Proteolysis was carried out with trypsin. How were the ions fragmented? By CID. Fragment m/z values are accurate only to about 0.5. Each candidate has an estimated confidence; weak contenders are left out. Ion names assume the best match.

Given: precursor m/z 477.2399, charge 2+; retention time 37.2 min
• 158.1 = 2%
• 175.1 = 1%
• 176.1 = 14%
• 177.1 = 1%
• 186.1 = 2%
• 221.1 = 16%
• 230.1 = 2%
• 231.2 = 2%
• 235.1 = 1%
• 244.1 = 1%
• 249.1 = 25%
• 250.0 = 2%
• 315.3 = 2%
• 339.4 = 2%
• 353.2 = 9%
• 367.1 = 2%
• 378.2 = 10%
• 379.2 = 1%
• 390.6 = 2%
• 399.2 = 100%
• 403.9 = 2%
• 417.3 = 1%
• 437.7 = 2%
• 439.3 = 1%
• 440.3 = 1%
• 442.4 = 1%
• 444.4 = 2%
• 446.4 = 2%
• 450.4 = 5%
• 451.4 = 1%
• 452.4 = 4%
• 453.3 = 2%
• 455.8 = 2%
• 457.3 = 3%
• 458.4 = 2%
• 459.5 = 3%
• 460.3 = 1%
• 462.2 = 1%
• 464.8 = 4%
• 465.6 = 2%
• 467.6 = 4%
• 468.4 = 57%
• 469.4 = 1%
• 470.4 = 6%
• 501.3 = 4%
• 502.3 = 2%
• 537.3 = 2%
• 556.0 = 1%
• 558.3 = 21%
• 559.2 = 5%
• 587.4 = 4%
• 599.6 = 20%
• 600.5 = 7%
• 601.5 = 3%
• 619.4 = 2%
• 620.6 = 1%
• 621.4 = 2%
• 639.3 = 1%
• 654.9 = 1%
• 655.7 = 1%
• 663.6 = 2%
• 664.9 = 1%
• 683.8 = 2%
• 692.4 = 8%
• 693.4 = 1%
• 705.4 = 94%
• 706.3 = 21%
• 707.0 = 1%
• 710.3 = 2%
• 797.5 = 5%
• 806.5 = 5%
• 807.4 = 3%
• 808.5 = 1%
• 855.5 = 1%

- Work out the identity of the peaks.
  {"221.1": "a2", "249.1": "b2", "315.3": "y3", "353.2": "y7^2+", "378.2": "b3-H2O", "379.2": "b3-H2O M+1", "403.9": "y8^2+", "468.4": "precursor-H2O^2+", "501.3": "y5", "502.3": "y5 M+1", "558.3": "y6", "559.2": "y6 M+1", "621.4": "b6-H2O", "692.4": "b7-H2O", "693.4": "b7-H2O M+1", "705.4": "y7", "706.3": "y7 M+1", "710.3": "b7", "806.5": "y8"}

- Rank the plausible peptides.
  #1 FTFGGEAPK	99%

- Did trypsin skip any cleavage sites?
  It has none.

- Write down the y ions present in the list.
  y3, y5, y6, y7 and y8.

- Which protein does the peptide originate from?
  Membrane protease subunit, stomatin/prohibitin family, contains C-terminal Zn-ribbon domain (SAMN02745229_00391, A0A1M5ST47, Butyrivibrio fibrisolvens), residues 117 to 125.